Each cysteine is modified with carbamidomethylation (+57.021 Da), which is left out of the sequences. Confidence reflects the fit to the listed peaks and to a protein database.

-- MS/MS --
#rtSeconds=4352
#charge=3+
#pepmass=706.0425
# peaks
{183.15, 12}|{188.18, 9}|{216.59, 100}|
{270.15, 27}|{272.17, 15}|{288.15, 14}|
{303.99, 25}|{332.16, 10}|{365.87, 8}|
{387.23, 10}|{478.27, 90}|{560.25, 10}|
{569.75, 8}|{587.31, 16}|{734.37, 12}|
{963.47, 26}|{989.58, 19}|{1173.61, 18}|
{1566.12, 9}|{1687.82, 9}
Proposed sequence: SSLVLDTVQPITQTEATQGK - 90%
Molecular formula: C90H154N24O34 | Error: -0.1 ppm | Bond coverage: 5 of 19 | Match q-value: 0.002 | Protein match: Uncharacterized protein map1ab isoform X1 (map1ab, A0AC58IY35)
Peak annotations: 270.15 -> b(3)-H2O, 288.15 -> b(3), 387.23 -> b(4), 587.31 -> y(11)^2+, 734.37 -> y(7), 963.47 -> y(9), 1173.61 -> y(11)

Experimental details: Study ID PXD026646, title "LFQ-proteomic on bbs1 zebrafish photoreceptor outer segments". Sample species: Danio rerio. Protease: trypsin. Spectra were recorded on Q Exactive HF using HCD fragmentation.